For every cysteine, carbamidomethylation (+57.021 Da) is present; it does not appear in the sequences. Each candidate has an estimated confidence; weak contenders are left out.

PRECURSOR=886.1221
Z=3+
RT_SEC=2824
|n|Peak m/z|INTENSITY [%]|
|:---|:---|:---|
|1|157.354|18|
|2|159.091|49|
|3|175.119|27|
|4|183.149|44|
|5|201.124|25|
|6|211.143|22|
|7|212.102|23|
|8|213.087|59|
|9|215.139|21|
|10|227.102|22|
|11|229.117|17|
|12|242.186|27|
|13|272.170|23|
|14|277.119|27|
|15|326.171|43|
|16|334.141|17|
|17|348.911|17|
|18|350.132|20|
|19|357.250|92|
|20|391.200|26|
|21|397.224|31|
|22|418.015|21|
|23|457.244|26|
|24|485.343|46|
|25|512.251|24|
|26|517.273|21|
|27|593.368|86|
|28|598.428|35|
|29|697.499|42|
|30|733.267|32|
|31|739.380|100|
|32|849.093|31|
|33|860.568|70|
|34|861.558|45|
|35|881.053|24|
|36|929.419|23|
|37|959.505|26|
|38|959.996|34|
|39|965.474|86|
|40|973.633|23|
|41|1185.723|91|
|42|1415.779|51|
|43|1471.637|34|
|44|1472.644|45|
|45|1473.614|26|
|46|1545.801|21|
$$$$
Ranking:
1. IPWIDNPEFEDDPDLYVLKPIK (prob. 99%)
PTMs: none | Molecular formula: C126H186N26O37 | Monoisotopic mass: 2655.3472 Da | Mass error: -1.0 ppm | Intensity explained: 74% | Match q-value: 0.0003
Identified fragments:
ion	m/z
b6	739.380
y3	357.250
y10	1185.723
b8	965.474
y10 2+	593.368
y7	860.568
internal DP	213.087
y12	1415.779
imm W	159.091
y4	485.343
b12 isotope	1472.644
a2	183.149
internal PDL	326.171
y6	697.499
y5	598.428
b12	1471.637
internal PEFEDD	733.267
b3	397.224
y2-H2O	242.186
internal EF	277.119
y16 2+	959.505
internal ID-CO	201.124
internal PWID	512.251
internal NP	212.102
y8	973.633
internal PE	227.102
b2	211.143
internal ID	229.117

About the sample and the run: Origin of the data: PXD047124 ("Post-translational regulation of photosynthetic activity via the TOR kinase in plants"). The origin of the sample is Nicotiana benthamiana. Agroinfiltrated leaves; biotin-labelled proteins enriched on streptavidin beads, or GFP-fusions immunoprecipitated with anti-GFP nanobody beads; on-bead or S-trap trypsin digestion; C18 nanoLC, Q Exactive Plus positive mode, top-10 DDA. Recorded for this sample: material: leaf; treatment: biotin labelling; time: 30 min; extract: streptavidin enrichment of biotinylated proteins. Proteolysis was carried out with trypsin. Dissociation method: HCD.